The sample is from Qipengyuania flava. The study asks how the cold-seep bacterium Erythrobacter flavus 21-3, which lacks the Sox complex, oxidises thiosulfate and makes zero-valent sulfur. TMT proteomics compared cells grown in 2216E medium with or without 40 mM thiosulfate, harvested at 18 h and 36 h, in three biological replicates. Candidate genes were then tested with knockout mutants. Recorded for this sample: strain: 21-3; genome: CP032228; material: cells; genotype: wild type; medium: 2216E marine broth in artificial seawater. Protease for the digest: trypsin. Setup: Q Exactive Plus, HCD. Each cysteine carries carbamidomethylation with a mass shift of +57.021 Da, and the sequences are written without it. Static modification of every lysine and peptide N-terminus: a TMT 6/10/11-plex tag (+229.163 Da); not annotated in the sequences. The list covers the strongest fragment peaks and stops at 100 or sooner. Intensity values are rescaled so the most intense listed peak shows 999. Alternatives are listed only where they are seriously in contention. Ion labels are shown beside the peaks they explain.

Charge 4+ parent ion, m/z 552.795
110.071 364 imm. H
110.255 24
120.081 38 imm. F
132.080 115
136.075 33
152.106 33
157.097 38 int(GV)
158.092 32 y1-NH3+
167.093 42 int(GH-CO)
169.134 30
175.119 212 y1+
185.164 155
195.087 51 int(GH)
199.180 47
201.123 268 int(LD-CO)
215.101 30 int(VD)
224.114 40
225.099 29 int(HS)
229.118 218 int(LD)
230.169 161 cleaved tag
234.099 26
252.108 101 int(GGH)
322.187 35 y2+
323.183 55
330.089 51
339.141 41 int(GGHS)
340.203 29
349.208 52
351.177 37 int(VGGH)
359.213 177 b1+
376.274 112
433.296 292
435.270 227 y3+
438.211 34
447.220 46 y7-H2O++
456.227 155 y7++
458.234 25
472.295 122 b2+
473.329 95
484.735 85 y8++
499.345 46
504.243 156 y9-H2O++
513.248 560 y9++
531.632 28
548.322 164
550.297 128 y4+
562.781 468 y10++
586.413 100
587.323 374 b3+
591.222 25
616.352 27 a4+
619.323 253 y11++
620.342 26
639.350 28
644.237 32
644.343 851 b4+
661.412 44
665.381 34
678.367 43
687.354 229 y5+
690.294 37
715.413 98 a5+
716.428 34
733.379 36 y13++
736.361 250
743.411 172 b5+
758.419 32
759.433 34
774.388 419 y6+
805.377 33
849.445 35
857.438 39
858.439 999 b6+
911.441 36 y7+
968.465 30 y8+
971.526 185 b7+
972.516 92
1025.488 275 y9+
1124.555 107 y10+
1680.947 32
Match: ELDGVDIIVGGHSHDIFR
Conf.: 99%
Mods: only the fixed ones; Elemental formula: C95[13C]4H155N26[15N]O30; Explained intensity: 76%; Backbone bonds with an ion: 17 of 17; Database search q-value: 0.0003; Protein match: Multifunctional 2',3'-cyclic-nucleotide 2'-phosphodiesterase/5'-nucleotidase/3'-nucleotidase (D0Y83_01405, A0A5P6NA88); Protein positions: 246-263; Precursor neutral mass: 2207.151 Da